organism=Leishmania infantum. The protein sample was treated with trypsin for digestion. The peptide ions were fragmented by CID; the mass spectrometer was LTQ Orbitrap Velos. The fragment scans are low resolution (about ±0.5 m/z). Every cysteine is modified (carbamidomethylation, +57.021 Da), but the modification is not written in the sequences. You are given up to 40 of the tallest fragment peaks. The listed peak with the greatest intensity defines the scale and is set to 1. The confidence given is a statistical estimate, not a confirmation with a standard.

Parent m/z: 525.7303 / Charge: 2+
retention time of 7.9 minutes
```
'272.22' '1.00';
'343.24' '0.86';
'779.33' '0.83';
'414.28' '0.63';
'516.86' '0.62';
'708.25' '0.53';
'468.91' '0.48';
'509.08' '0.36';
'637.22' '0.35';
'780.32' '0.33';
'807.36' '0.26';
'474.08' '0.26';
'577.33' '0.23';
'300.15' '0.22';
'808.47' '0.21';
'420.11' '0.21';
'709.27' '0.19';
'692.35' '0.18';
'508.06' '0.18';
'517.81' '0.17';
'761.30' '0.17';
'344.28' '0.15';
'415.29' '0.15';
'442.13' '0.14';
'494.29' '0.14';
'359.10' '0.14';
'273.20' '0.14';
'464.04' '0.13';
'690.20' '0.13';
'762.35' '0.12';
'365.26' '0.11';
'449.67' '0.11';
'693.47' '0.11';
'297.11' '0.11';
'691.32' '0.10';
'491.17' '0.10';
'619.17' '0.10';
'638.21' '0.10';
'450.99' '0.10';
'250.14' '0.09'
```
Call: GGEDDYAAPR
How sure: secure, 99%
Lower-ranked matches: none in contention
Share of listed intensity explained: 71%
Cleavages seen: 7 of 9
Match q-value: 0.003
From protein: Hypothetical_protein_-_conserved (LINF_300005900, A0A6L0XJ62)
Position in protein: 34-43
Order not fixed by the main ion series: P9-R10
What each peak is: 272.22 y2, 343.24 y3, 359.10 b4, 414.28 y4, 415.29 y4 13C, 468.91 y8^2, 474.08 b5, 516.86 prec-18^2, 577.33 y5, 619.17 b6-18, 637.22 b6, 638.21 b6 13C, 690.20 b7-18, 692.35 y6, 708.25 b7, 709.27 b7 13C, 761.30 b8-18, 779.33 b8, 780.32 b8 13C, 807.36 y7